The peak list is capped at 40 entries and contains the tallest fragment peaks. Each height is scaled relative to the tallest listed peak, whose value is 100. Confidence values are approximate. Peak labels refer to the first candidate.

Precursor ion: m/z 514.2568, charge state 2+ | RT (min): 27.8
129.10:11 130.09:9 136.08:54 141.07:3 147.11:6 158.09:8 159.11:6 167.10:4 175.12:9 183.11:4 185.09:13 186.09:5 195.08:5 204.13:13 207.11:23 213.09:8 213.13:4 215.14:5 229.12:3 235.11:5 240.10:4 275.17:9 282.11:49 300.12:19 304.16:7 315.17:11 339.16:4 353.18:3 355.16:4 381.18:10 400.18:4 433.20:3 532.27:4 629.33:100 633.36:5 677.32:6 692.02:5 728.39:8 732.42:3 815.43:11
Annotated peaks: 175.12 is y1, 304.16 is y2, 433.20 is y3, 532.27 is y4, 629.33 is y5, 315.17 is y5++, 728.39 is y6, 815.43 is y7, 213.09 is b2, 300.12 is b3, 158.09 is y1-NH3, 195.08 is b2-H2O, 282.11 is b3-H2O, 381.18 is b4-H2O, 185.09 is a2
Sequence: DPSVPVEER
Confidence: 99%
Next best: none found
Modified residues: none | Molecular formula: C43H70N12O17 | Calculated monoisotopic mass: 1026.4982 Da | Bonds covered: 7 of 8 | Measured neutral mass: 1026.499 Da | Stretches of unproven order: D1-P2

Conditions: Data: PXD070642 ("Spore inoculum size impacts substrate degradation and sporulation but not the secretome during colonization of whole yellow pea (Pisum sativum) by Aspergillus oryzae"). Organisms in this study: Lathyrus oleraceus and Aspergillus oryzae RIB40. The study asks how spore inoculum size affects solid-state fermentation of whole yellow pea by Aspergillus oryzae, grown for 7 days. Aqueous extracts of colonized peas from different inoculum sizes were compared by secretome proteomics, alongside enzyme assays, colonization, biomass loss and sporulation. The sample: material: aqueous extract of colonized pea; time: 7 days; medium: whole yellow pea (solid-state fermentation). Digestion of the proteins employed trypsin. Acquired on Orbitrap Exploris 480.